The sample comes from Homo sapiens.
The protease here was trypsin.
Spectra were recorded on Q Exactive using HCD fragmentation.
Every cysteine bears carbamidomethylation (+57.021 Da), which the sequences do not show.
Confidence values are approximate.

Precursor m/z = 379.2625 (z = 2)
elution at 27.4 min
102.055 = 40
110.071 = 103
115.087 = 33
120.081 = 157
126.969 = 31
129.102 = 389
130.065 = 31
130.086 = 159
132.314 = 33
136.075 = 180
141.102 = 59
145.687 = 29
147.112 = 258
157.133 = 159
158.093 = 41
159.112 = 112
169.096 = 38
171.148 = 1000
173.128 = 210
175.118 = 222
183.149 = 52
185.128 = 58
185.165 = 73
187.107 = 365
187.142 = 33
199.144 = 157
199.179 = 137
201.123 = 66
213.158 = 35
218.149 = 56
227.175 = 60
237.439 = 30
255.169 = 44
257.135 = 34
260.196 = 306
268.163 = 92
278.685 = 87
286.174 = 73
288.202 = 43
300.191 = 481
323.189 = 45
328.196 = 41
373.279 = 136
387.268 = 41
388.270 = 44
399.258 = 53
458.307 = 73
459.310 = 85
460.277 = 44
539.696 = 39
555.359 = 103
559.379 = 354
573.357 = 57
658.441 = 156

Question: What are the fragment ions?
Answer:
* 129.10 = y(1)-H2O
* 130.09 = y(1)-NH3
* 147.11 = y(1)
* 171.15 = a(2)
* 199.14 = b(2)
* 260.20 = y(2)
* 268.16 = b(3)-H2O
* 286.17 = b(3)
* 300.19 = SVL internal
* 373.28 = y(3)
* 399.26 = VSVL internal
* 559.38 = y(5)
* 658.44 = y(6)

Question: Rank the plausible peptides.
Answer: {"VVSVLIK": "near certain"}